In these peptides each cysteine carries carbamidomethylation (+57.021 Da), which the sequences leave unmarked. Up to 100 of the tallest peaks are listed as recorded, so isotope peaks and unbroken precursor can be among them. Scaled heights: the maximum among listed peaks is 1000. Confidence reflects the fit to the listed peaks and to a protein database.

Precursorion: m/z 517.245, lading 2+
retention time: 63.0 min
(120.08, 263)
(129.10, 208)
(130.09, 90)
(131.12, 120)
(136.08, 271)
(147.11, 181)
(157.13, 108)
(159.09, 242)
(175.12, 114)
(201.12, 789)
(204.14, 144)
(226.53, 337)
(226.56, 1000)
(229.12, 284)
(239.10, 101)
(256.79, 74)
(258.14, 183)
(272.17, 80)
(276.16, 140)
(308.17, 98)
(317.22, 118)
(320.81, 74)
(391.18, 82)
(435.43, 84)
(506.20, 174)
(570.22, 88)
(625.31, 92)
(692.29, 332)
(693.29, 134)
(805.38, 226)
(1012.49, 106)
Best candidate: DLLWDDEK [99%]
Chemical formula: C46H68N10O17
Matched intensity: 48%
Backbone bonds with an ion: 6 of 7
From protein: Acyltransferase (FOMPIDRAFT_146865, S8DL32)
Position in protein: 242-249
Residues the ladder does not order: D1-L2
Assigned peaks:
- 129.10: y1-H2O
- 130.09: y1-NH3
- 147.11: y1
- 159.09: imm W
- 201.12: a2
- 229.12: b2
- 258.14: y2-H2O
- 276.16: y2
- 391.18: y3
- 506.20: y4
- 692.29: y5
- 693.29: y5 iso1
- 805.38: y6

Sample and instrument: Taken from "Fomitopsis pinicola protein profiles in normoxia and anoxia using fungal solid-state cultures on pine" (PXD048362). The sample comes from Fomitopsis pinicola. Proteolysis: trypsin. The mass spectrometer used for acquisition was Orbitrap Exploris 480.